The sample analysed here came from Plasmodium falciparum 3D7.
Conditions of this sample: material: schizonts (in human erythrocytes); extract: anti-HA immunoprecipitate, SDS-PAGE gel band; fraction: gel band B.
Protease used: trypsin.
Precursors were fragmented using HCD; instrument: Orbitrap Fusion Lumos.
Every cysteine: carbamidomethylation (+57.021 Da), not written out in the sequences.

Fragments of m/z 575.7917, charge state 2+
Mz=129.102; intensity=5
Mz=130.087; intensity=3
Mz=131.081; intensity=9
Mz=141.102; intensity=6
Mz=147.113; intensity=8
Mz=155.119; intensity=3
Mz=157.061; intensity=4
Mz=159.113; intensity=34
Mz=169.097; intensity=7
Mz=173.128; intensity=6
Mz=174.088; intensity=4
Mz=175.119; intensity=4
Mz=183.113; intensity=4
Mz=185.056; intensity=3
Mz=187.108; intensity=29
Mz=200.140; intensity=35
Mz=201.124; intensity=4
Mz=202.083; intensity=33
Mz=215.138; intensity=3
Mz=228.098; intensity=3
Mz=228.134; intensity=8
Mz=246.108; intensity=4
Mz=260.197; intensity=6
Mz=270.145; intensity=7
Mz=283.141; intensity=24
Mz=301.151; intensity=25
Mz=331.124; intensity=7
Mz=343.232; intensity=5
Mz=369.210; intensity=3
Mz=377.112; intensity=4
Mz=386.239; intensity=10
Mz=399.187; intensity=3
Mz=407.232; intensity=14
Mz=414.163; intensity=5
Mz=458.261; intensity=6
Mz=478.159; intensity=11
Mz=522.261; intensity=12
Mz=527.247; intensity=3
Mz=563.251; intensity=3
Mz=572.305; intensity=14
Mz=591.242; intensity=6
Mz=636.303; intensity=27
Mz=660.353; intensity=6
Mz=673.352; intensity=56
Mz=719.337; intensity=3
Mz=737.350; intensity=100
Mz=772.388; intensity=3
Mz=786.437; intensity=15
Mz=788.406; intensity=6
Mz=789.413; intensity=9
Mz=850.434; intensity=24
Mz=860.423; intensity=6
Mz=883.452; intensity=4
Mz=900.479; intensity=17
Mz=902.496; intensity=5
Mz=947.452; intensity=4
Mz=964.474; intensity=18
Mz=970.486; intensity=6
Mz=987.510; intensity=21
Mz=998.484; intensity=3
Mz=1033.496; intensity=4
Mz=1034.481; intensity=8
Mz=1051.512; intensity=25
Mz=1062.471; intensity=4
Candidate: VSNITNDM[+15.9949]IK (0.99)
Modified residues: oxidation on M8 | Formula: C47H83N13O18S | Theoretical neutral mass: 1149.5700 Da | Explained intensity: 81% | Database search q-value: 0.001 | Protein: High molecular weight rhoptry protein 2 (RhopH2, C0H571) | Location: 466-475 | Precursor neutral mass: 1149.569 Da
Interpreted peaks: 737.350 y6; 673.352 y6-64; 200.140 internal NI-28; 159.113 a2; 202.083 internal SN; 187.108 b2; 636.303 y5; 1051.512 y9; 301.151 b3; 850.434 y7; 283.141 b3-18; 987.510 y9-64; 964.474 y8; 900.479 y8-64; 786.437 y7-64; 572.305 y5-64; 407.232 y3; 522.261 y4; 478.159 internal TNDM[+15.9949]; 147.113 y1; 1034.481 y9-17; 228.134 internal NI; 331.124 internal TND; 169.097 b2-18; 260.197 y2; 458.261 y4-64; 343.232 y3-64; 129.102 y1-18; 947.452 y8-17; 377.112 internal NDM[+15.9949]; 1033.496 y9-18; 174.088 internal SN-28; 719.337 y6-18; 130.087 y1-17; 215.138 internal IT